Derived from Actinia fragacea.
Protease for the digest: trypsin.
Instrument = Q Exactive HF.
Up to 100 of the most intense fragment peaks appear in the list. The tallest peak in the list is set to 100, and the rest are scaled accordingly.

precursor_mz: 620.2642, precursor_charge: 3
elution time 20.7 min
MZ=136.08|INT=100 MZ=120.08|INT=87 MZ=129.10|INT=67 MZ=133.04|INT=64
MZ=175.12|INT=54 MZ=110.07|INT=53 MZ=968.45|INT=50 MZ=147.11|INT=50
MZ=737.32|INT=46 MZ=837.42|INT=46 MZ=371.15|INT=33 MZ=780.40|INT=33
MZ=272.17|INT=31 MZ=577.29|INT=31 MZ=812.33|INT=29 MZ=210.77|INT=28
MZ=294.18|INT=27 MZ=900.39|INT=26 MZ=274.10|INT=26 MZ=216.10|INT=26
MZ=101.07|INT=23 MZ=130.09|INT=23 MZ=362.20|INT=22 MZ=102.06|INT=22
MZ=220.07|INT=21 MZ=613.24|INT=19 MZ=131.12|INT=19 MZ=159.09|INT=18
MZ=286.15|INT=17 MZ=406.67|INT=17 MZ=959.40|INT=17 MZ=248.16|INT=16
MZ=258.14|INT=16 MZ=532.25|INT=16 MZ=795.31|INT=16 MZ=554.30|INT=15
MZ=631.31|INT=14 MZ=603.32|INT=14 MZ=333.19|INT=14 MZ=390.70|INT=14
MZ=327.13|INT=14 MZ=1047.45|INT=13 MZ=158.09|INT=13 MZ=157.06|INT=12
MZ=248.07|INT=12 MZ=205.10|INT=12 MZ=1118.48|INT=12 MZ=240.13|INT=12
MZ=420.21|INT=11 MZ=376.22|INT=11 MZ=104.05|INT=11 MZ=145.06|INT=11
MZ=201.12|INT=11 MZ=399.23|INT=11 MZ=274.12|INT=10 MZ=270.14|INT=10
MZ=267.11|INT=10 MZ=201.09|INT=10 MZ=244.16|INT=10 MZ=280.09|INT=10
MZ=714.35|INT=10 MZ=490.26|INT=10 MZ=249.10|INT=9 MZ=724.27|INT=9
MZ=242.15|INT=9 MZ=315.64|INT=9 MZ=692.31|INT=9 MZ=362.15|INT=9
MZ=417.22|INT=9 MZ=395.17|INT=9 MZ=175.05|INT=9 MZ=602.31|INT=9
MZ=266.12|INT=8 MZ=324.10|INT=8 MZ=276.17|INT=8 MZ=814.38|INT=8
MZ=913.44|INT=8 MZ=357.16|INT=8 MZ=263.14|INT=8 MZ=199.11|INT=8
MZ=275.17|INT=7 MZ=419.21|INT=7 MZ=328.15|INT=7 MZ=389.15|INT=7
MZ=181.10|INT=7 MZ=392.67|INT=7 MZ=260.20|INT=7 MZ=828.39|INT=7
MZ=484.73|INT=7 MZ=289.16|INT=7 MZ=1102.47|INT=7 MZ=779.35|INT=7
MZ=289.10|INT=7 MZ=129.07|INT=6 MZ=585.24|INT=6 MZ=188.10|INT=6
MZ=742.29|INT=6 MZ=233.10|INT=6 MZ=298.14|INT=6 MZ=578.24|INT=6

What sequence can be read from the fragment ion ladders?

Neutral mass 1857.771 Da (precursor m/z 620.2642, 3+).

y series, read from the C-terminus, starting from water plus a proton (19.018):
y1 147.11: +128.09 = K
y2 275.17: +128.06 = Q
y3 362.20: +87.03 = S
y4 490.26: +128.06 = Q
y5 577.29: +87.03 = S
y6 737.32: +160.03 = C(+57.02)
y7 900.39: +163.07 = Y
y8 1047.45: +147.06 = F
y9 1118.48: +71.03 = A
Last y ion to whole peptide (MH+): 740.30 = an unassigned stretch

Reading the b ions from the N-terminus, with a proton (1.007) as the start:
b2 248.07: +247.06 = a gap that could be C(+57.02) + S
b? 613.24: +365.17 = an unassigned stretch
b? 812.33: +199.09 = a gap that could be A + Q
b? 959.40: +147.07 = F

b 613.24 plus y 1118.48 differs from the neutral mass plus two protons by 128.07 = Q

The steps fix {247.06}{365.17}QAFYC(+57.02)SQSQK, where a mass stands for residues that they leave open.

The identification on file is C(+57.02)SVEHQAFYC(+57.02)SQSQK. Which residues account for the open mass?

C(+57.02)S weighs 247.063, for the gap of 247.06.
VEH weighs 365.170, for the gap of 365.17.
Its calculated mass is 1857.777 Da, and the precursor gives 1857.771.

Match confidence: confident, 99%
Peaks accounted for: 136.08 -> Imm-Y; 120.08 -> Imm-F; 129.10 -> y_1-H2O; 133.04 -> a_1; 110.07 -> Imm-H; 147.11 -> y_1; 737.32 -> y_6; 371.15 -> b_6++; 577.29 -> y_5; 812.33 -> b_7; 900.39 -> y_7; 216.10 -> int. SQ; 101.07 -> Imm-Q; 130.09 -> y_1-NH3; 362.20 -> y_3; 102.06 -> Imm-E; 220.07 -> a_2; 613.24 -> b_5; 406.67 -> b_7++; 959.40 -> b_8; 258.14 -> y_2-NH3; 795.31 -> b_7-NH3; 1047.45 -> y_8; 248.07 -> b_2; 1118.48 -> y_9; 267.11 -> int. EH; 490.26 -> y_4; 249.10 -> int. EH-H2O; 724.27 -> b_6-NH3; 692.31 -> y_11++; 362.15 -> b_6-H2O++; 395.17 -> int. EHQ; 266.12 -> int. HQ; 324.10 -> int. YC(+57.02); 275.17 -> y_2; 585.24 -> a_5; 188.10 -> int. SQ-CO